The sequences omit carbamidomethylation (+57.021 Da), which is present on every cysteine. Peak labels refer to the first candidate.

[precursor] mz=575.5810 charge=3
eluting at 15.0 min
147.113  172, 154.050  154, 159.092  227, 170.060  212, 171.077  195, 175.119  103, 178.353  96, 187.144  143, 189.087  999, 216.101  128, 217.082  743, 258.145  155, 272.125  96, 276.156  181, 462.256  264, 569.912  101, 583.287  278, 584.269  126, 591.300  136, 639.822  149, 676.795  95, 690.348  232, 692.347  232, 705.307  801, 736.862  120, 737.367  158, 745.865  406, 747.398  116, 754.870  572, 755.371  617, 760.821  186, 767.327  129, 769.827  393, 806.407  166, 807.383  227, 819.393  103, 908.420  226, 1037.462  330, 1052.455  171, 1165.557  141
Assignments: 159.092 = immonium W; 175.119 = y1; 569.912 = precursor-NH3(3+); 676.795 = y11(2+); 705.307 = y12(2+); 760.821 = y13-H2O(2+); 769.827 = y13(2+)
ID: WEGGQYEGDENERR
Confidence: 90%
Modifications: none; Formula: C71H101N23O28; Matched intensity: 19%; Cleavages seen: 4 of 13; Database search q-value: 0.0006; From protein: Bifunctional 3-dehydroquinate dehydratase/shikimate dehydrogenase, chloroplastic (EMB3004, Q9SQT8); Residues: 158-171; Stretches of unproven order: G4-R13
Likely interfering peptide: SEETLKETDTESVEK (3+), giving 147.113 = y1; 217.082 = b2; 276.156 = y2; 462.256 = y4; 591.300 = y5; 692.347 = y6; 908.420 = y8; 1037.462 = y9; 1165.557 = y10

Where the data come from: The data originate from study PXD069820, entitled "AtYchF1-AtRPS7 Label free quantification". Origin (species): Arabidopsis thaliana. Sample details: material: whole seedlings; time: 11 days old. Proteolytic enzyme: trypsin. MS instrument: Orbitrap Fusion Lumos | fragmentation: HCD.